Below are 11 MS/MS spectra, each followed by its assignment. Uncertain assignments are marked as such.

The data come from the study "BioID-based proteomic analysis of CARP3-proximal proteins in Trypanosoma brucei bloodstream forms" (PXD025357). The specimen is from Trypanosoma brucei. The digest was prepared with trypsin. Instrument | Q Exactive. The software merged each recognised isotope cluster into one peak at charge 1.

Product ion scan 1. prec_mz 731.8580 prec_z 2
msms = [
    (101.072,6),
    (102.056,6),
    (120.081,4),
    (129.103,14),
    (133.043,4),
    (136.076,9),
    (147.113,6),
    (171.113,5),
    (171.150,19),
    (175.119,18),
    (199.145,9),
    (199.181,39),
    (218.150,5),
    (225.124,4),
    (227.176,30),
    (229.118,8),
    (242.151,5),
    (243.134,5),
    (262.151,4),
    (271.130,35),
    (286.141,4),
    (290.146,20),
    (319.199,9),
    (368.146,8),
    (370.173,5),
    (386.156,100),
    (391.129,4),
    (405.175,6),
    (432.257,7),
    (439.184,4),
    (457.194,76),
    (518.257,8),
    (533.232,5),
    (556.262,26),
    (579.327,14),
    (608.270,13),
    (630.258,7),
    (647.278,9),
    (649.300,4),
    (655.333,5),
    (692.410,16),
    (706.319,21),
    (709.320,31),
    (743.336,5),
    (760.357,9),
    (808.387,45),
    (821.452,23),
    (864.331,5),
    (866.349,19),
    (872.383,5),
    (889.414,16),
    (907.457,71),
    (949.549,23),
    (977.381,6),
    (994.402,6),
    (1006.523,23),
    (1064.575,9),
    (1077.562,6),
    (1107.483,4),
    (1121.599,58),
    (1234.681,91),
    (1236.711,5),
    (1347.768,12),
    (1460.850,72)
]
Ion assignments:
386.156 b3
457.194 b4
907.457 y8
808.387 y7
271.130 b2
709.320 y6
556.262 b5
1006.523 y9
171.150 int(VV-CO)
129.103 y1-H2O
608.270 y5
319.199 y3
199.145 int(VV)
368.146 b3-H2O
229.118 int(LD)
1077.562 y10
147.113 y1
102.056 E immonium
655.333 b6
243.134 a2
218.150 y2
171.113 int(AV)
133.043 C(cam) immonium
286.141 int(DAV)
439.184 b4-H2O
391.129 int(TC(+57.02)E)
Sequence: (+27.99)-ELDAVVVTC(+57.02)ETAK
Certainty: 0.90
Cleavages seen: 10 of 12
Protein's organism: Trypanosoma brucei

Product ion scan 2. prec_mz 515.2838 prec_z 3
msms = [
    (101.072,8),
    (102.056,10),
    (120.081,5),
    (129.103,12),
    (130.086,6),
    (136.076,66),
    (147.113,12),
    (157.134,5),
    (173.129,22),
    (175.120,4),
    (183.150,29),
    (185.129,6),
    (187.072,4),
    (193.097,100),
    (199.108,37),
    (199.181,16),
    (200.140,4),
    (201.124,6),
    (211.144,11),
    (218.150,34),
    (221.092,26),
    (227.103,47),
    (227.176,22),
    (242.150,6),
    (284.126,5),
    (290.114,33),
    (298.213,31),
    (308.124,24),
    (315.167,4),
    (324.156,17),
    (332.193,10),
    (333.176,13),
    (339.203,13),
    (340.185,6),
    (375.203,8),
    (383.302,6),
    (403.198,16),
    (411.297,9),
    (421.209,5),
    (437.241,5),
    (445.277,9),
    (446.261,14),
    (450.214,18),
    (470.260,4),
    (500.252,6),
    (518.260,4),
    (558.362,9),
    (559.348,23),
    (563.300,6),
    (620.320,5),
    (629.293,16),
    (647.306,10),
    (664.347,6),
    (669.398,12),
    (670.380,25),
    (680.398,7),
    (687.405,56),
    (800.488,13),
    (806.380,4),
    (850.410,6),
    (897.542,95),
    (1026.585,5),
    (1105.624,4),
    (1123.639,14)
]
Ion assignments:
193.097 a2
897.542 y8
136.076 Y immonium
687.405 y6
227.103 int(PE)
199.108 int(PE-CO)
218.150 y2
290.114 b3-H2O
183.150 int(LP-CO)
221.092 b2
670.380 y6-NH3
308.124 b3
559.348 y5
227.176 int(LL)
324.156 int(PEP)
629.293 b6-H2O
199.181 int(LL-CO)
403.198 b4-H2O
446.261 y4
1123.639 y10
333.176 y3
800.488 y7
339.203 int(PIQ)
147.113 y1
129.103 y1-H2O
211.144 int(LP)
102.056 E immonium
647.306 b6
101.072 Q immonium
680.398 int(PIQLLN(+0.98))
500.252 b5-H2O
340.185 int(LPE)
242.150 int(IQ)
201.124 y2-NH3
130.086 y1-NH3
437.241 int(LPEP)
421.209 b4
1026.585 y9
315.167 y3-H2O
200.140 y2-H2O
470.260 int(QLLN(+0.98))
518.260 b5
1105.624 y10-H2O
187.072 int(N(+0.98)A)
Sequence: GYSLPEPIQLLN(+0.98)AK
Certainty: 0.95
Cleavages seen: 12 of 13
Protein's organism: Escherichia coli

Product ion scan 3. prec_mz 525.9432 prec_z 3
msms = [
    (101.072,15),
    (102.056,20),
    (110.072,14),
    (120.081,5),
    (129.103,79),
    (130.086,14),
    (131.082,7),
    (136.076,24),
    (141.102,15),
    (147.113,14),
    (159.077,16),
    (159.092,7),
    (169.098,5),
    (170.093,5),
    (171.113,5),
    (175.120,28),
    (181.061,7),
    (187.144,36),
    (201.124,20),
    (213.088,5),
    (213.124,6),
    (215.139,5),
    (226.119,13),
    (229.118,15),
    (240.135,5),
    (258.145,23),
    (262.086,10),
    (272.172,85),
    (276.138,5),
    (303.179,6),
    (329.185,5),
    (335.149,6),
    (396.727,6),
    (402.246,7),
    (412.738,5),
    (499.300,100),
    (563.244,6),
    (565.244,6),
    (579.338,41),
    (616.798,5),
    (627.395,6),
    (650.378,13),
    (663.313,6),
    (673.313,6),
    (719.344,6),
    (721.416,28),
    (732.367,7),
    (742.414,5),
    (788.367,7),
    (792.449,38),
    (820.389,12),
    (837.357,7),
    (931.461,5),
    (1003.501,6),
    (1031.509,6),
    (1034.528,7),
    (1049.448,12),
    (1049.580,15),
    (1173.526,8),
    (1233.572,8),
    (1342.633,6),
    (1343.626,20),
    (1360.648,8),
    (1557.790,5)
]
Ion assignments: none made
Sequence: unassigned

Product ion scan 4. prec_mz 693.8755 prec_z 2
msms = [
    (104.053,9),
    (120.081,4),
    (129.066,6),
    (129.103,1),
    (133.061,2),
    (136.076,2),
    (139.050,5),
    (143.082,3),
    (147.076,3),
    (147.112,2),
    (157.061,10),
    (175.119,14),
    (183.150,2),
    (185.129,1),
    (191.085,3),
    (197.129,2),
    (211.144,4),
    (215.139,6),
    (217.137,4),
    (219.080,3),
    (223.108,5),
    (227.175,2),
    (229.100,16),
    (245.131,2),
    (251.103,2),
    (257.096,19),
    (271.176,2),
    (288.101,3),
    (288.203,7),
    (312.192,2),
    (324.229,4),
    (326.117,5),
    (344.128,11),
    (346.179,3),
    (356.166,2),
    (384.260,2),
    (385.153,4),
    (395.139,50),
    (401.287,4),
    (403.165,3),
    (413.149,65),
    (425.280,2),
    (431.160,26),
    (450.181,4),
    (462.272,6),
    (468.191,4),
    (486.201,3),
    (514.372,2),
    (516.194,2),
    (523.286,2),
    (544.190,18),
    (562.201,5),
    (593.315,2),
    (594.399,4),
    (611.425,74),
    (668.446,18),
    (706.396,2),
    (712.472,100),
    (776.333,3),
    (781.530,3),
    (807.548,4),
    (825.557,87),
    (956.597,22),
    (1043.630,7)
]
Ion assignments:
712.472 y6
825.557 y7
611.425 y5
413.149 b4-H2O
431.160 b4
956.597 y8
257.096 b2
544.190 b5-H2O
229.100 a2
175.119 y1
344.128 b3
104.053 M immonium
1043.630 y9
288.203 y2
215.139 int(IT)
562.201 b5
326.117 b3-H2O
324.229 int(PLL)
594.399 y5-NH3
401.287 y3
217.137 int(MI-CO)
211.144 int(PL)
807.548 y7-H2O
219.080 int(SM)
403.165 a4
346.179 int(MIT)
776.333 b7
191.085 int(SM-CO)
245.131 int(MI)
312.192 int(ITP)
384.260 y3-NH3
227.175 int(LL)
514.372 y4
183.150 int(PL-CO)
271.176 y2-NH3
197.129 int(IT-H2O)
Sequence: C(+39.99)LSSMITPLLLR
Certainty: 0.75

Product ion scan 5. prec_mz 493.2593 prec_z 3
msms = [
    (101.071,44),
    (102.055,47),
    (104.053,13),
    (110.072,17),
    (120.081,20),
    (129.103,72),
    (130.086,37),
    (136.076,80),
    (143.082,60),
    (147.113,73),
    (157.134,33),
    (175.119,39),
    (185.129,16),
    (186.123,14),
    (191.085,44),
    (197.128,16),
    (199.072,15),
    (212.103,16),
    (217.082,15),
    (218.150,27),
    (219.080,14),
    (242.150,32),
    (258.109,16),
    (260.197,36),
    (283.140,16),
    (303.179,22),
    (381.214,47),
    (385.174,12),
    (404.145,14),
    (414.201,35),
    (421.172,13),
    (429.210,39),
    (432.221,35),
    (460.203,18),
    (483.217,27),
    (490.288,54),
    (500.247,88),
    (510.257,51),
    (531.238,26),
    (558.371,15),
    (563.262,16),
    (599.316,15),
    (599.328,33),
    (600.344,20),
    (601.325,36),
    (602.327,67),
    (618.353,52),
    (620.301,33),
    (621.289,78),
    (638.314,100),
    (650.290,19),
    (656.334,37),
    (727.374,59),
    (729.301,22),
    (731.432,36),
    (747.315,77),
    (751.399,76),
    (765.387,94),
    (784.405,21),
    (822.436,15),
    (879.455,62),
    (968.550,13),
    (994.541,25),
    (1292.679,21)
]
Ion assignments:
638.314 y5
500.247 b4
136.076 Y immonium
621.289 y5-NH3
751.399 y6
147.113 y1
129.103 y1-H2O
879.455 y8
727.374 b7
510.257 y4
102.055 E immonium
381.214 y3
101.071 Q immonium
429.210 b3
130.086 y1-NH3
656.334 b6
620.301 y5-H2O
157.134 int(AL-CO)
242.150 int(LQ)
218.150 y2
483.217 b4-NH3
185.129 int(AL)
283.140 b2-NH3
258.109 int(QE)
599.316 b5
822.436 y7
421.172 int(QEY)
Sequence: NK(+57.02)EAVGALQEYAK
Certainty: 0.45
Close rivals: (+57.02)-NKEAVGALQEYAK, probability 0.30

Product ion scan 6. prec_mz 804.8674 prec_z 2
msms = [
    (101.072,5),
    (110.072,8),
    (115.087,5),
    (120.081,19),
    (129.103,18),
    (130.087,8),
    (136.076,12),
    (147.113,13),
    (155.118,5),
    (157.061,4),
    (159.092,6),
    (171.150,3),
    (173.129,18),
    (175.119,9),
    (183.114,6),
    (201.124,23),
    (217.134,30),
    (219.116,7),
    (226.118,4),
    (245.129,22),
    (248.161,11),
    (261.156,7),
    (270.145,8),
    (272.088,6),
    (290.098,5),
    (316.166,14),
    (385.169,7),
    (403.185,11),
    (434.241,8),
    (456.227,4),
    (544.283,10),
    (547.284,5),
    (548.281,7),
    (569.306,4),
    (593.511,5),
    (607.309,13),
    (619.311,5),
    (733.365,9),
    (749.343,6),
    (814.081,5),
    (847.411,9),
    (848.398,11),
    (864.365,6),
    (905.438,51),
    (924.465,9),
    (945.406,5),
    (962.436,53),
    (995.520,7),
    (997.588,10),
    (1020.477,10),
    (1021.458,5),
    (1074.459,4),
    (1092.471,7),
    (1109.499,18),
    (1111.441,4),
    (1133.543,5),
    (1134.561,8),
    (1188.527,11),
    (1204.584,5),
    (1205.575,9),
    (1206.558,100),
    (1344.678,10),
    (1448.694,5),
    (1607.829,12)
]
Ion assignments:
1206.558 y10
962.436 y8
217.134 int(PF-CO)
201.124 b2
245.129 int(PF)
120.081 F immonium
129.103 y1-H2O
1109.499 y9
173.129 a2
147.113 y1
848.398 y7
403.185 b4
248.161 y2
733.365 y6
130.087 y1-NH3
434.241 y3
270.145 b3-H2O
1092.471 y9-NH3
548.281 y4
385.169 b4-H2O
183.114 b2-H2O
159.092 W immonium
272.088 int(SSD-H2O)
290.098 int(SSD)
945.406 y8-NH3
Sequence: LSSDPFNN(+0.98)NANWTK
Certainty: 0.65
Close rivals: LSSDPFN(+0.98)NNANWTK, probability 0.30; LSSDPFNNN(+0.98)ANWTK, probability 0.05
Protein's organism: Trypanosoma brucei

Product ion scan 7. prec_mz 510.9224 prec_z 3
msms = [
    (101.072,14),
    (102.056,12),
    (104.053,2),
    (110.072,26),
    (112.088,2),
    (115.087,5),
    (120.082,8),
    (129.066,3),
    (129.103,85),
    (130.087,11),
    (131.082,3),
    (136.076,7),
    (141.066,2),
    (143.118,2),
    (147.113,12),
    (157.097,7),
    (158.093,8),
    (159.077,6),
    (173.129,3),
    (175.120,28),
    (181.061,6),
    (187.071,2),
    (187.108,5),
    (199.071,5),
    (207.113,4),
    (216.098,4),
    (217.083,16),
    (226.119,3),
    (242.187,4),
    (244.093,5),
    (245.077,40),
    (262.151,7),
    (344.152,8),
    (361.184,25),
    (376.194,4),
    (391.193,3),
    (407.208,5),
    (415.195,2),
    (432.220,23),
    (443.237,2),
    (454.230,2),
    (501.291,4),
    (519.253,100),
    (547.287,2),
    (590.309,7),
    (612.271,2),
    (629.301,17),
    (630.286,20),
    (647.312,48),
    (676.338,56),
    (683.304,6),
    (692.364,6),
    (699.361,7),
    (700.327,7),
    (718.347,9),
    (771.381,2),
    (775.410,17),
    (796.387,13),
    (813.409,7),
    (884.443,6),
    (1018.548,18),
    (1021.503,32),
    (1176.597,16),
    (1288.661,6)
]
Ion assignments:
519.253 y5
647.312 y6
245.077 int(N(+0.98)E)
175.120 y1
361.184 y3
432.220 y4
630.286 y6-NH3
629.301 y6-H2O
217.083 int(N(+0.98)E-CO)
101.072 Q immonium
796.387 b7-NH3
102.056 E immonium
718.347 y7
158.093 y1-NH3
344.152 y3-NH3
813.409 b7
699.361 b6
884.443 b8
159.077 int(SA)
407.208 b7^2
242.187 b2
216.098 int(QS)
129.066 int(AG)
131.082 int(SA-CO)
112.088 R-NH3 immonium
187.071 int(GE)
141.066 int(SA-H2O)
415.195 y4-NH3
Sequence: IKN(+0.98)EVNNAQSAGER
Certainty: 0.60
Close rivals: IKNEVN(+0.98)NAQSAGER, probability 0.35
Protein's organism: Trypanosoma brucei

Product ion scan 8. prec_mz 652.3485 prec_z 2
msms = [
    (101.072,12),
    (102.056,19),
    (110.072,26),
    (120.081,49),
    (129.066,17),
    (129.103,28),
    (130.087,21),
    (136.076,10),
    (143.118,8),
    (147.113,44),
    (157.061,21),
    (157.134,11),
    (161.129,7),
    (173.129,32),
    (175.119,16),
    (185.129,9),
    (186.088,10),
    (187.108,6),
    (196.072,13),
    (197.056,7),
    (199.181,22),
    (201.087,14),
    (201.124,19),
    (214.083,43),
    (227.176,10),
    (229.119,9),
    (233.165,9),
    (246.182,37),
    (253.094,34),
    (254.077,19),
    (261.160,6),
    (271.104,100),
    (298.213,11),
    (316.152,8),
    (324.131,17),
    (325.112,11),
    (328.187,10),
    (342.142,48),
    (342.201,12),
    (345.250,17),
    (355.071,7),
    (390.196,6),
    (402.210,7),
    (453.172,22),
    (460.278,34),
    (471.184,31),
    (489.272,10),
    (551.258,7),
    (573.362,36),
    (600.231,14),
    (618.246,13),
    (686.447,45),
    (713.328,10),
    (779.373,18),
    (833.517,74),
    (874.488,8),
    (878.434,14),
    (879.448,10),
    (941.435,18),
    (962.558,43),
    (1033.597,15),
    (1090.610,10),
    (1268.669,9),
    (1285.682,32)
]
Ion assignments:
271.104 b3
833.517 y7
120.081 F immonium
342.142 b4
686.447 y6
147.113 y1
962.558 y8
214.083 b2
246.182 y2
573.362 y5
460.278 y4
253.094 b3-H2O
471.184 b5
129.103 y1-H2O
453.172 b5-H2O
199.181 int(LL-CO)
130.087 y1-NH3
157.061 b1
201.124 int(LD-CO)
102.056 E immonium
254.077 b3-NH3
941.435 b9-H2O
345.250 y3
129.066 a1
324.131 b4-H2O
1033.597 y9
201.087 int(AE)
196.072 b2-H2O
101.072 Q immonium
342.201 int(LLD)
325.112 b4-NH3
489.272 int(FLLD)
1090.610 y10
186.088 a2
713.328 b7-H2O
328.187 int(LDV)
227.176 int(LL)
233.165 int(FL-CO)
229.119 int(LD)
197.056 b2-NH3
261.160 int(FL)
Sequence: (+27.99)-QGGAEFLLDVVK
Certainty: 0.65

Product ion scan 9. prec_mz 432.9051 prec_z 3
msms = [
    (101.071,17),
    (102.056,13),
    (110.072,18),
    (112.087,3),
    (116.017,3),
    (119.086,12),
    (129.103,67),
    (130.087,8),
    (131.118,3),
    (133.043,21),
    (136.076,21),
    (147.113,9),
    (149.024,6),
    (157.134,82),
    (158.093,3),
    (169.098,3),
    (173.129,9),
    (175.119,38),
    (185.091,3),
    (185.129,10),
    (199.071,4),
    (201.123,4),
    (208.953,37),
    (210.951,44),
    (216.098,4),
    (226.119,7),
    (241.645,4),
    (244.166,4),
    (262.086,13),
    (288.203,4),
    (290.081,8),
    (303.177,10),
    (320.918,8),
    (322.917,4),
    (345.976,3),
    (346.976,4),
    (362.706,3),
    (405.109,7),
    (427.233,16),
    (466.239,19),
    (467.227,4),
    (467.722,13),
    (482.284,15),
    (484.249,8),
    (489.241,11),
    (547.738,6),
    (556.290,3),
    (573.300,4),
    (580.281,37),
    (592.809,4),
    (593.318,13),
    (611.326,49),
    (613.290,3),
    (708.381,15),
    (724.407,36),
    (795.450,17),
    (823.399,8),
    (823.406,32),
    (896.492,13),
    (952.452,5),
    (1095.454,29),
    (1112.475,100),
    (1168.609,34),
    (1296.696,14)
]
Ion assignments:
611.326 y4
175.119 y1
724.407 y5
1168.609 y10
110.072 H immonium
795.450 y6
101.071 Q immonium
427.233 parent-NH3^3
482.284 y3
1296.696 parent
102.056 E immonium
593.318 y4-H2O
896.492 y7
484.249 b5-H2O
241.645 y3^2
573.300 b6
112.087 R-NH3 immonium
169.098 b2-NH3
158.093 y1-NH3
362.706 y5^2
556.290 y9^2
Sequence: KGSQTAIELH(+57.02)R
Certainty: 0.70

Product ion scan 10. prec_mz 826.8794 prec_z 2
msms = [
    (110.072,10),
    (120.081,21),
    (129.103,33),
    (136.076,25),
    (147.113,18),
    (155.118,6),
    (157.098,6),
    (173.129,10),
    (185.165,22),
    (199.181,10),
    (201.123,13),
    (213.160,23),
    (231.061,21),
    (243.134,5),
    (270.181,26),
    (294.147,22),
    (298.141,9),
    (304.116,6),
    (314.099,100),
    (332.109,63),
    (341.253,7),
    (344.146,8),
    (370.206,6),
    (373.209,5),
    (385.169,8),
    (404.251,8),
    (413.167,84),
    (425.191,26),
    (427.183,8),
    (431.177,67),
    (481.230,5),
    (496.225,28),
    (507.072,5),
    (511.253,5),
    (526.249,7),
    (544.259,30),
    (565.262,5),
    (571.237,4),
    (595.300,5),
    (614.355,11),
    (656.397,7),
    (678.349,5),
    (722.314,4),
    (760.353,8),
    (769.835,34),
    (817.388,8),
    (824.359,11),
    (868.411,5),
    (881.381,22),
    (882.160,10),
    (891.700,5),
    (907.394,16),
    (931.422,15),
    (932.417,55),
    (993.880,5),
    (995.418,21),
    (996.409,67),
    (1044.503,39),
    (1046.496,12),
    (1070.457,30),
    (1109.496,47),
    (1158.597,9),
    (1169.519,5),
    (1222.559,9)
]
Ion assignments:
314.099 b3-H2O
413.167 b4-H2O
996.409 y10
431.177 b4
332.109 b3
932.417 y10-CH4SO
1109.496 y11
129.103 y1-H2O
544.259 b5
496.225 y4
425.191 y3
213.160 int(VL)
185.165 int(VL-CO)
294.147 y2
881.381 y9
231.061 b2
147.113 y1
201.123 int(TV)
824.359 y8
173.129 int(TV-CO)
1222.559 y12
760.353 y15-H2O^2
817.388 y9-CH4SO
526.249 b5-H2O
304.116 a3
595.300 y5
868.411 b9-H2O
Sequence: DDTVLLN(+0.98)GGGDVAMM(+15.99)K
Certainty: 0.95
Cleavages seen: 12 of 15
Protein's organism: Trypanosoma brucei

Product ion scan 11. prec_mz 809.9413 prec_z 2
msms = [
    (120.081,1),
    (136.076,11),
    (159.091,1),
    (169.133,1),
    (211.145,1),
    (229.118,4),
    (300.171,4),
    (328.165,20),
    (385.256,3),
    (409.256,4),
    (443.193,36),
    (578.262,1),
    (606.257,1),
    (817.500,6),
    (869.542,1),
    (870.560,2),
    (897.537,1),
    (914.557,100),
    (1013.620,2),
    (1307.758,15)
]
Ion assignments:
914.557 y8
443.193 b3
328.165 b2
136.076 Y immonium
817.500 y7
300.171 a2
409.256 y7^2
229.118 int(LD)
385.256 y3
1013.620 y9
211.145 int(PL)
897.537 y8-NH3
606.257 b4
159.091 W immonium
578.262 a4
Sequence: (+27.99)-WLDYVPPVVHPLR
Certainty: 0.90
Cleavages seen: 6 of 12
Protein's organism: Trypanosoma brucei